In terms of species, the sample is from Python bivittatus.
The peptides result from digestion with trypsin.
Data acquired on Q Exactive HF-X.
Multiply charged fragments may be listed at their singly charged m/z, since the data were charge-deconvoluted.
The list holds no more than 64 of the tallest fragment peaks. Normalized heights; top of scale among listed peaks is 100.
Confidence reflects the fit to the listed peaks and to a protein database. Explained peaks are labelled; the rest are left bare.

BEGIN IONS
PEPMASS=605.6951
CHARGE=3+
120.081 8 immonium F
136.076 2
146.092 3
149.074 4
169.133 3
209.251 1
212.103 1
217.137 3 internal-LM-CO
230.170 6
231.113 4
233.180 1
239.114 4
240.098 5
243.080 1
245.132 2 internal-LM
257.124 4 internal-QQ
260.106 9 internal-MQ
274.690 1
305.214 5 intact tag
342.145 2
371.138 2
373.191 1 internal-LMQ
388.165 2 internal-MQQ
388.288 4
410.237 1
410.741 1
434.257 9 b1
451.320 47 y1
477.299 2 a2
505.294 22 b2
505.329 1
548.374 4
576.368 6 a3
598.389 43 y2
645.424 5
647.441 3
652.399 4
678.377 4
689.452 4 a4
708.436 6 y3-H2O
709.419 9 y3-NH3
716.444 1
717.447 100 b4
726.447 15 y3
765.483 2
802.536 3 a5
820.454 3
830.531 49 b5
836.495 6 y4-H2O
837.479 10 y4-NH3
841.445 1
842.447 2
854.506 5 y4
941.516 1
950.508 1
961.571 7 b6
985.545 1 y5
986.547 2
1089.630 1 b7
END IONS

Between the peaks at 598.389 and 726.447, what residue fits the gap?
The observed gap, 128.058, agrees with the residue mass of glutamine (Q), 128.059.

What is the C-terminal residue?
Lysine, K.

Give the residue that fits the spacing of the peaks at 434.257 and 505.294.
Gap: 71.037 | Match: alanine (A) | Residue mass: 71.037

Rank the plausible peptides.
(tmtpro)-EAVLLMQQFK(tmtpro) - 99%

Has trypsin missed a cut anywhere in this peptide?
Count: 0.